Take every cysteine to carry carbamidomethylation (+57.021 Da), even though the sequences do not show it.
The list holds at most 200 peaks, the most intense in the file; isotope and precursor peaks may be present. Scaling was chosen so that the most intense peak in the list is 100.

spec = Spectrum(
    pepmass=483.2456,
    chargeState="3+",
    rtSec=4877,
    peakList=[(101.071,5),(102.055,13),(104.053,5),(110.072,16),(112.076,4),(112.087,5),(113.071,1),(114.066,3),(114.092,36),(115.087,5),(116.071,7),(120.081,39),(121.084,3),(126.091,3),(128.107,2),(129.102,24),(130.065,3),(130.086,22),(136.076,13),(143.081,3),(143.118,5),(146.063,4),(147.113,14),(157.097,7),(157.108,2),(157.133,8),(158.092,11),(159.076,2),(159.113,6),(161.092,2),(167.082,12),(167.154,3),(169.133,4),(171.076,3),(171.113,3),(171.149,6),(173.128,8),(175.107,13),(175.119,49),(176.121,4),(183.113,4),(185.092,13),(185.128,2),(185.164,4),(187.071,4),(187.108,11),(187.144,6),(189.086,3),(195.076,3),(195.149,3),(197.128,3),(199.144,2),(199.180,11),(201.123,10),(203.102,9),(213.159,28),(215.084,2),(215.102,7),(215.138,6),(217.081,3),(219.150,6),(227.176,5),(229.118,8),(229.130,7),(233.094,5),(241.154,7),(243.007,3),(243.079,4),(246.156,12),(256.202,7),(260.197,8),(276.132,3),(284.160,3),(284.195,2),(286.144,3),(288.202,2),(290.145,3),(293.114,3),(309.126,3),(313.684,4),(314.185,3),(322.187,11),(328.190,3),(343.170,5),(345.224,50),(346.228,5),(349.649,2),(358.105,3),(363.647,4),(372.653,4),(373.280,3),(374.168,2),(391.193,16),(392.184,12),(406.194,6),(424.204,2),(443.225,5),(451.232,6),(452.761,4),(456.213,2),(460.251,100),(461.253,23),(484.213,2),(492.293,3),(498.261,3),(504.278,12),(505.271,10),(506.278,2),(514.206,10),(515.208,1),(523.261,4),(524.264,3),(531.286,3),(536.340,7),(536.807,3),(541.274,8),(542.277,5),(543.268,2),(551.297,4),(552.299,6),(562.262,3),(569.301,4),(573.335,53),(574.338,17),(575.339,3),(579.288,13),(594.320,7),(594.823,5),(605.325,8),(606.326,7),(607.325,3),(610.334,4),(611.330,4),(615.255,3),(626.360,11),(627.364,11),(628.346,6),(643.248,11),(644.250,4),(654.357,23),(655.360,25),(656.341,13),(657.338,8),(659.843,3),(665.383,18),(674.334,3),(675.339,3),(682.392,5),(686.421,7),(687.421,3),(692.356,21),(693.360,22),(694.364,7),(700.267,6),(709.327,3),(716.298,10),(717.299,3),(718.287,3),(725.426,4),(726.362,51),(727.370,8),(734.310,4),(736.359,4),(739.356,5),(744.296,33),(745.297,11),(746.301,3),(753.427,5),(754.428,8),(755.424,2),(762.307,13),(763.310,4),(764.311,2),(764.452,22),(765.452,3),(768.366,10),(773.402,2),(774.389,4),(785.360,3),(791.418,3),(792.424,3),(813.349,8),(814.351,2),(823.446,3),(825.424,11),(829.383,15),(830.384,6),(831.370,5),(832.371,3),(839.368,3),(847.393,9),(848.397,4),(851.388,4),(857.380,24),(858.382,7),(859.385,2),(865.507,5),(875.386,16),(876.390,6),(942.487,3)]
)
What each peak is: 175.119 = y1; 246.156 = y2; 345.224 = y3; 460.251 = y4; 573.335 = y5; 686.421 = y6; 536.807 = y9++; 594.320 = y10++; 659.843 = y11++; 762.307 = b6; 875.386 = b7; 157.108 = y1-H2O; 158.092 = y1-NH3; 229.130 = y2-NH3; 443.225 = y4-NH3; 243.079 = b2-H2O; 358.105 = b3-H2O; 514.206 = b4-H2O; 643.248 = b5-H2O; 744.296 = b6-H2O; 372.653 = b6-H2O++; 857.380 = b7-H2O; 102.055 = a1; 233.094 = a2; 734.310 = a6; 847.393 = a7; 104.053 = immonium M; 112.087 = immonium R-NH3; 176.121 = y1 13C; 346.228 = y3 13C; 461.253 = y4 13C; 515.208 = b4-H2O 13C; 574.338 = y5 13C; 575.339 = y5 13C2; 594.823 = y10++ 13C; 644.250 = b5-H2O 13C; 687.421 = y6 13C; 745.297 = b6-H2O 13C; 746.301 = b6-H2O 13C2; 763.310 = b6 13C; 764.311 = b6 13C2; 848.397 = a7 13C; 858.382 = b7-H2O 13C; 859.385 = b7-H2O 13C2; 876.390 = b7 13C
Rank 1: EMDRETLIDVAR - 0.99
Modifications: none
Matched intensity: 34%
Backbone bonds with an ion: 9 of 11
From protein: T-complex protein 1 subunit zeta (Cct6a, P80317)
Protein positions: 142-153
Stretches of unproven order: R4-T6

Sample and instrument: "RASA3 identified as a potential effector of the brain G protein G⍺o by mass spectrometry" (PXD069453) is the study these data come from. This sample is of Mus musculus origin. Sample conditions: material: whole brain lysate immunoprecipitate; treatment: control IgG IP; extract: gel plug in-gel tryptic digest. Digestion: trypsin. What were the spectra measured on? Q Exactive Plus.